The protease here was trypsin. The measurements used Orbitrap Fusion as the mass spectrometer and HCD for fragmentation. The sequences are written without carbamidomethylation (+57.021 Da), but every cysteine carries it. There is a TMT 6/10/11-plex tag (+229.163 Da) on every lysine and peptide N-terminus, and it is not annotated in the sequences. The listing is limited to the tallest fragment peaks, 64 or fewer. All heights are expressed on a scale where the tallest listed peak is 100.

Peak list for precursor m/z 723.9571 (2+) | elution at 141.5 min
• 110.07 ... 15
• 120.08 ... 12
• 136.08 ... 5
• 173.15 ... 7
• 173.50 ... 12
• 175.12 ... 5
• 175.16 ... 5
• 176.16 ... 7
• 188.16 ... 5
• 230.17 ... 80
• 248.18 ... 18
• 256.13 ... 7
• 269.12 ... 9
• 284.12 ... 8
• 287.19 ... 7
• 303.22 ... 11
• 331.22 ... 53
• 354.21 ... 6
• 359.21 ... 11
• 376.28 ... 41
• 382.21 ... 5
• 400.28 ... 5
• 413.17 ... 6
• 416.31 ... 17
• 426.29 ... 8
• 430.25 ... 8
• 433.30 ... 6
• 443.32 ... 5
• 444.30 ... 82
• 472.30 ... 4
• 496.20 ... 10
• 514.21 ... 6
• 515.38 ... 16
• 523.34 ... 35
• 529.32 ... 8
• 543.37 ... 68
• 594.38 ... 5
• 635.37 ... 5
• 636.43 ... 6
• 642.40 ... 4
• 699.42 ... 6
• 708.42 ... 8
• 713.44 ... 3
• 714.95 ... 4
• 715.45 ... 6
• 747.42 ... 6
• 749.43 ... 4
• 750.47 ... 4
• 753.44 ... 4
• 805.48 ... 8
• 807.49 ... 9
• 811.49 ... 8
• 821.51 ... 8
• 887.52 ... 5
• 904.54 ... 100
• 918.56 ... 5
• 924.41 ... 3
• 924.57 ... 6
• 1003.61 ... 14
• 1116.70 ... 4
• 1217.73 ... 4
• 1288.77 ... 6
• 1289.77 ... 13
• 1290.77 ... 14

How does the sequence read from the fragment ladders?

Neutral mass 1445.900 Da (precursor m/z 723.9571, 2+).

y fragments, read from the C-terminus, starting with one water and one proton (19.018):
y1 376.28: +357.26 = K(+229.16)
y2 523.34: +147.06 = F
y3 636.43: +113.09 = L/I
y4 750.47: +114.04 = N
y5 807.49: +57.02 = G
y6 904.54: +97.05 = P
y7 1003.61: +99.07 = V
y8 1116.70: +113.09 = L/I
Between the last y ion and the whole peptide (MH+): 330.21 = T with the terminal +229.16

b series | from N-terminus | start H+ (1.007):
b1 331.22: +330.21 = T with the terminal +229.16
b2 444.30: +113.08 = L/I
b3 543.37: +99.07 = V
b ion 811.49: +268.12 = an unread stretch
b ion 924.57: +113.08 = L/I
The gap from the last b ion to the whole peptide (MH+, less water) is 504.33, which corresponds to maybe F + K(+229.16); order not shown

TIVPGNIFK, calculated mass 1445.901 Da, is the peptide that was matched. These steps cannot tell L from I.

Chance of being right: 99%
Fragment assignments:
y6: 904.54
b2: 444.30
intact tag: 230.17
b3: 543.37
b1: 331.22
y1: 376.28
y2: 523.34
a2: 416.31
a3: 515.38
y7: 1003.61
immonium F: 120.08
a1: 303.22
y5: 807.49
int PGN: 269.12
b6: 811.49
b2-H2O: 426.29
y3: 636.43
b7: 924.57
p-NH3^2: 715.45
int PGNI: 382.21
y6-NH3: 887.52
y8: 1116.70
p-H2O^2: 714.95
y4: 750.47